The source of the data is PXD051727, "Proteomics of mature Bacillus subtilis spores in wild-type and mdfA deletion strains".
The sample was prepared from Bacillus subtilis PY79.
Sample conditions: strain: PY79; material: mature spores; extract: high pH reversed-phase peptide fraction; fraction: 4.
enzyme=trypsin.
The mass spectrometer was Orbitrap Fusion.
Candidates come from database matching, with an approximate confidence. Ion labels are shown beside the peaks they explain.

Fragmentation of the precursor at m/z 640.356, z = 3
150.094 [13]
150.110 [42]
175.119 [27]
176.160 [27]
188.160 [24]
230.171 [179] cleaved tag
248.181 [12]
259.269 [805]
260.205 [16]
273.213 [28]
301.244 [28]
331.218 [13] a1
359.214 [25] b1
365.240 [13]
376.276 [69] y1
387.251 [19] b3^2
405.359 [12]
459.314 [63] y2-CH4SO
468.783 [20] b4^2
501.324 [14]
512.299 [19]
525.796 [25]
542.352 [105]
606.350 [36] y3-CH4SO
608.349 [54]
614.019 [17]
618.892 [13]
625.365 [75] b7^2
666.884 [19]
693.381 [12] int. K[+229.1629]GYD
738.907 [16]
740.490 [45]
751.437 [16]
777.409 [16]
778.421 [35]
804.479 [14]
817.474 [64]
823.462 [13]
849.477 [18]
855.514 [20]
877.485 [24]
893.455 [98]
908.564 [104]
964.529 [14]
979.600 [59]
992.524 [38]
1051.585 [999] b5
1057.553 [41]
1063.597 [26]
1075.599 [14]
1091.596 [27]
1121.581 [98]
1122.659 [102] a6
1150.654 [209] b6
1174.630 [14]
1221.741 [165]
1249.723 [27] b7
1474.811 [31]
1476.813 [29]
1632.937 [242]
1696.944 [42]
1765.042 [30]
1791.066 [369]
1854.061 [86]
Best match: [+229.1629]-EK[+229.1629]GYDVVM[+15.9949]M[+15.9949]K[+229.1629]
ID confidence: secure, 99%
Alternative assignments: -
Molecular formula: C76[13C]12H146N15[15N]3O24S2
Monoisotopic mass: 1918.0512 Da
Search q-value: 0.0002
Protein: UPF0180 protein YkuS (ykuS, O34783)
Residues: 20-29
Observed mass: 1918.046 Da